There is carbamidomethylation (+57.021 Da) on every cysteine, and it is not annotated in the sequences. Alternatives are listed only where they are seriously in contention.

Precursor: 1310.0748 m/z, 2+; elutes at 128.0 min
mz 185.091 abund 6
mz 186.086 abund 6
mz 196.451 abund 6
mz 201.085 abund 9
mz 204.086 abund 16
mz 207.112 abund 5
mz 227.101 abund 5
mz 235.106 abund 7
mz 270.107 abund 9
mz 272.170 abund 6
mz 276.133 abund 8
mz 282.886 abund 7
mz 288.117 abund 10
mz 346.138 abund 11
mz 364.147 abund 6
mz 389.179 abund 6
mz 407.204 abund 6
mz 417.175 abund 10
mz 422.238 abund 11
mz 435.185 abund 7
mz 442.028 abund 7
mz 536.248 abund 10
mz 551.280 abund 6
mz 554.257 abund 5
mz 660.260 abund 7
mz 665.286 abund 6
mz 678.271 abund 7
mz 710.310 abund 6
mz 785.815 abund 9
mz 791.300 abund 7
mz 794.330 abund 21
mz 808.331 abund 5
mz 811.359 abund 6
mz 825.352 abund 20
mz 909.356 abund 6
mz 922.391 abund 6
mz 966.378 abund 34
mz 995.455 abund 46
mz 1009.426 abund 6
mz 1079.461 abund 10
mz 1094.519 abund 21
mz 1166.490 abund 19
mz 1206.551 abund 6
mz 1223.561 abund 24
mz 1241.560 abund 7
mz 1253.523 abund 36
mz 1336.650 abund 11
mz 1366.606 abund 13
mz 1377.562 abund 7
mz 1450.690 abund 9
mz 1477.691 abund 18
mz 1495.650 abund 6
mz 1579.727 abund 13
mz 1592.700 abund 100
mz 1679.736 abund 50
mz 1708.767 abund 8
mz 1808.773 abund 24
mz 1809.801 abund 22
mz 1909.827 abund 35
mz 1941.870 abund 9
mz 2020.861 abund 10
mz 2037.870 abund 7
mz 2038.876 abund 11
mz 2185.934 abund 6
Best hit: AESFFQTESPELSSIGDEEETMR (99%)
Modified residues: none; Calculated monoisotopic mass: 2618.1330 Da; Mass error: +0.8 ppm; Matched intensity: 61%; Bond coverage: 19 of 22; From protein: Acylamino-acid-releasing enzyme (apeh, A0A671UZN5); Protein positions: 192-214; Protein's organism: Sparus aurata; Measured neutral mass: 2618.135 Da; Order not fixed by the main ion series: A1-E2, T21-R23
Ions assigned: int(SP) at 185.09, b2 at 201.09, int(SF-CO) at 207.11, int(PE) at 227.10, int(SF) at 235.11, b3-H2O at 270.11, int(FQ) at 276.13, b3 at 288.12, int(ESF-H2O) at 346.14, int(ESF) at 364.15, y3 at 407.20, b4-H2O at 417.18, b4 at 435.19, y4 at 536.25, y5 at 665.29, b6 at 710.31, y6 at 794.33, b7 at 811.36, y7 at 909.36, b8-H2O at 922.39, y8 at 966.38, b9-H2O at 1009.43, y9 at 1079.46, y10 at 1166.49, b11 at 1253.52, b12 at 1366.61, y13 at 1495.65, y14 at 1592.70, y15 at 1679.74, y16 at 1808.77, y17 at 1909.83, y18-NH3 at 2020.86, y18 at 2037.87, y18 iso1 at 2038.88

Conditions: Biological source: Sparus aurata. Sample details: material: skin mucus; treatment: hypoxia. The enzyme used for digestion was trypsin. Data acquired on Q Exactive.